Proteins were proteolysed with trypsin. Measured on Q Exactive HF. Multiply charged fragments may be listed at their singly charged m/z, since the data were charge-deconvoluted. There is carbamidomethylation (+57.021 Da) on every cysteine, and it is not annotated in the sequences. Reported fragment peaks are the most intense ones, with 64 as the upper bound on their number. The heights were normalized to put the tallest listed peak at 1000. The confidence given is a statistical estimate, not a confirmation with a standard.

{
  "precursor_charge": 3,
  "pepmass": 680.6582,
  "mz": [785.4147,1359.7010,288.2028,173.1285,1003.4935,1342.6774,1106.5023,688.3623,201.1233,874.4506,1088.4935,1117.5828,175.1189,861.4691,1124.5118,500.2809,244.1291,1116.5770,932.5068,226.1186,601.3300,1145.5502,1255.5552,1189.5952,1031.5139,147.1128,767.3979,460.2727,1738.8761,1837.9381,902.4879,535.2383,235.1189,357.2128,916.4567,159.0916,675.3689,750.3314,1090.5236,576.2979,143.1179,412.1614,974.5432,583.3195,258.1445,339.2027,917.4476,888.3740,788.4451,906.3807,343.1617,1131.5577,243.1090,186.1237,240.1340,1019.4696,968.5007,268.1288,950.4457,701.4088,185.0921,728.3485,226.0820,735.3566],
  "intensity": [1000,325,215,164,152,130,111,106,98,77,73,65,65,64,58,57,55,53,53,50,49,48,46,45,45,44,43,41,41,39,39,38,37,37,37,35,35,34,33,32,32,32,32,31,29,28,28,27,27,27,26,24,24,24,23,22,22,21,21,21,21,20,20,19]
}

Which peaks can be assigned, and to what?
175.1189 [y1 +R], 288.2028 [y2 +L], 500.2809 [y4 +PD], 601.3300 [y5 +T], 688.3623 [y6 +S], 785.4147 [y7 +P], 916.4567 [y8 +M], 1003.4935 [y9 +S], 1090.5236 [y10 +S], 201.1233 [b2 +SL], 735.3566 [b6], 950.4457 [b8 +SQ], 1124.5118 [b10 +SS], 1255.5552 [b11 +M], 583.3195 [y5-H2O], 767.3979 [y7-H2O], 1019.4696 [b9-H2O], 1106.5023 [b10-H2O], 173.1285 [a2], 185.0921 [internal PS], 235.1189 [internal PH], 535.2383 [internal PHWN], 750.3314 [internal PHWNSQ], 159.0916 [Imm-W]

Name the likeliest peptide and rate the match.
SLPHWNSQSSMPSTPDLR, probability 99%

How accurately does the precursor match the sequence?
The computed m/z is 680.6583; the error is therefore -0.1 ppm.

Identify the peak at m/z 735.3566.
The m/z 735.3566 peak is b6, meaning the first 6 residues (SLPHWN), charge 1+.